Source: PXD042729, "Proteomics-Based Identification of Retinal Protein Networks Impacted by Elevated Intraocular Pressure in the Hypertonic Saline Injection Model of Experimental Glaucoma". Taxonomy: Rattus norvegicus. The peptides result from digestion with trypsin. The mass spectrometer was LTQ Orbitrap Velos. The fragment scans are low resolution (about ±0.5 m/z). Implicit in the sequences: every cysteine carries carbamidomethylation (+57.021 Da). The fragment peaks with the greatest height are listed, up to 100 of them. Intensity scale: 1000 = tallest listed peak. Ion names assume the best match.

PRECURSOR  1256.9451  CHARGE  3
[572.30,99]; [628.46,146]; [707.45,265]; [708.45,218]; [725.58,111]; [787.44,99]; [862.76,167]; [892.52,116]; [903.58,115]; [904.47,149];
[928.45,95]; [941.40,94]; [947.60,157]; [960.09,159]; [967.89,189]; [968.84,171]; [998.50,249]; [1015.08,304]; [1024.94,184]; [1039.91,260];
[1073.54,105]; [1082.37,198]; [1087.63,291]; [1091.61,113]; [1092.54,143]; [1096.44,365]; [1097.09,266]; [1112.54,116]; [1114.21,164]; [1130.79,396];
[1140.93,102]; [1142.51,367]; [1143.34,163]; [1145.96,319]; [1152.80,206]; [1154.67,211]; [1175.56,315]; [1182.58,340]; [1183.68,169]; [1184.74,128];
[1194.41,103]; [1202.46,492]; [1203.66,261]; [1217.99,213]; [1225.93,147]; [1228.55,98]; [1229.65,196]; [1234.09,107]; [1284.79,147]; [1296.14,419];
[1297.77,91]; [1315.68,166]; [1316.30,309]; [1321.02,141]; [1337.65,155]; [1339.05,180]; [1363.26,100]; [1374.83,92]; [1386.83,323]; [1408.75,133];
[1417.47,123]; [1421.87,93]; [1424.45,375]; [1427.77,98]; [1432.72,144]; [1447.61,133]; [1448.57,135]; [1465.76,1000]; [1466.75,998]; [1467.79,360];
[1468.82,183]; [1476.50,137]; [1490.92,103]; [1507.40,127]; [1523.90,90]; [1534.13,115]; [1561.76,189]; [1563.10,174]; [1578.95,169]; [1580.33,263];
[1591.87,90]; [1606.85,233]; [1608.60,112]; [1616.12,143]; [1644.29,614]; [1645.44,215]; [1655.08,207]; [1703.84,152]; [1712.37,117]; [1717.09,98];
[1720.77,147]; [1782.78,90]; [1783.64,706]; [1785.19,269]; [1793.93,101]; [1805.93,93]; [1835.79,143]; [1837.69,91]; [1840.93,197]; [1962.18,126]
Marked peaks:
m/z 707.45: y6
m/z 1182.58: y11
m/z 1297.77: y12
m/z 1465.76: y14
m/z 1578.95: y15
m/z 1805.93: y17
m/z 967.89: y18 2+
m/z 1082.37: y20 2+
m/z 1712.37: y31 2+
m/z 1835.79: y33 2+
m/z 998.50: b9
m/z 1202.46: b11
m/z 1152.80: b20 2+
m/z 1424.45: b26 2+
m/z 1580.33: b29 2+
m/z 1783.64: b32 2+
m/z 904.47: y8-NH3
m/z 903.58: y17 2+ or y8-H2O
m/z 1096.44: y30 3+ or b19 2+
m/z 1183.68: y11 isotope
m/z 1203.66: b11 isotope
m/z 1466.75: y14 isotope
Interpretation: VFVHGDDLDGFFQEIDENILPADFGGTLPKYDGK
Confidence: 99%
Modified residues: none
Calculated mass: 3767.7995 Da
Explained intensity: 34%
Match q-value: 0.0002
Taxon: Rattus norvegicus
Stretches of unproven order: F2-V3, H4-D9, G10-F11, F12-E14, I15-D16, N18-I19, P21-A22, F24-G26, T27-L28, K30-D32, G33-K34